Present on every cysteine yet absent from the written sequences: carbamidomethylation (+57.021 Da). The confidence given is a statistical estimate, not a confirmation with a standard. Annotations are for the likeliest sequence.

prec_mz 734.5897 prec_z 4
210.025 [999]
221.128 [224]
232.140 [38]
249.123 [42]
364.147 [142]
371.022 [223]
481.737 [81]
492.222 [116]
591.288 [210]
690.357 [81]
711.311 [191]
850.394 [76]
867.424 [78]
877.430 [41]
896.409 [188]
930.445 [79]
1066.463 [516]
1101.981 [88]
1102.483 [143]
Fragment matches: 221.128 [a2], 232.140 [y2], 249.123 [b2], 364.147 [b3], 492.222 [y4], 591.288 [y5], 690.357 [y6], 711.311 [y18 3+], 850.394 [y7], 1066.463 [y18 2+], 1101.981 [y19 2+], 1102.483 [y19 2+ iso1]
Matches:
- FTDIQKAPGGEGFNHWYHCVVMEGR 90%
PTMs: only the fixed ones
Elemental formula: C131H187N37O37S2
Monoisotopic mass: 2934.3330 Da
Backbone bonds with an ion: 9 of 24
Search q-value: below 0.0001
Observed mass: 2934.330 Da
Stretches of unproven order: F1-T2, I4-K6, P8-H18, M22-E23, G24-R25

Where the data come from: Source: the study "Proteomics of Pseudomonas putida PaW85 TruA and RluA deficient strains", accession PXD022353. The material is from Pseudomonas putida KT2440. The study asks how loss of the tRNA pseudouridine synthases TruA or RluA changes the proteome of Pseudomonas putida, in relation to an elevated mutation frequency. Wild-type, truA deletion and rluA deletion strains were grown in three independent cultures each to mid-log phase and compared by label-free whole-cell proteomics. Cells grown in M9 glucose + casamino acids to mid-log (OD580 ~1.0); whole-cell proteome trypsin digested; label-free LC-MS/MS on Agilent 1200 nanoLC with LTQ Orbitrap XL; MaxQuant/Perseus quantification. Recorded for this sample: strain: PaW85 (KT2440 isogenic); material: whole cells; genotype: truA deletion; medium: M9 glucose + casamino acids; time: mid-log phase. The protease used was trypsin. Measurements were performed with LTQ Orbitrap XL as the instrument.